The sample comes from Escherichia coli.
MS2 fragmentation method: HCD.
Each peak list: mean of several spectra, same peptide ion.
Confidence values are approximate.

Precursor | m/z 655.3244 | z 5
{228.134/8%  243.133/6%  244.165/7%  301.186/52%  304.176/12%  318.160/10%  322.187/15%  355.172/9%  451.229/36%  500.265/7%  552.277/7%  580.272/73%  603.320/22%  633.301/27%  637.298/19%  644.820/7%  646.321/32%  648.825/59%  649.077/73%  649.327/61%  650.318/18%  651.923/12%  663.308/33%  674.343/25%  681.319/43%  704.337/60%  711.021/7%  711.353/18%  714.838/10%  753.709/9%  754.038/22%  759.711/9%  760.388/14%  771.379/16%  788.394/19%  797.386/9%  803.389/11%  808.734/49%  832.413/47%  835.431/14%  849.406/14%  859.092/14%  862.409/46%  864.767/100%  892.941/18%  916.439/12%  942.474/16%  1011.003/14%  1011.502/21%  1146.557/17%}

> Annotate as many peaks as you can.
y2 +PK	244.165
y3 +G	301.186
y9(2+)	500.265
y12(2+) +QGD	650.318
y13(2+) +E	714.838
y14(2+) +L	771.379
y15(2+) +K	835.431
y16(2+) +D	892.941
y17(2+) +V	942.474
y18(2+) +H	1011.003
y18(3+)	674.343
y20(3+) +QQ	759.711
y21(3+) +F	808.734
y22(3+) +A	832.413
y23(3+) +P	864.767
b3 +HAL	322.187
b4 +E	451.229
b5 +E	580.272
b6 +T	681.319
b8 +PA	849.406
b3-H2O	304.176
b6-H2O	663.308
a5	552.277
prec-NH3(5+)	651.923
internal LE	243.133
y18(2+)+i	1011.502

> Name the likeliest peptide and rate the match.
HALEETPAFQQHVDKLEQGDREGLQDGPK, probability 0.99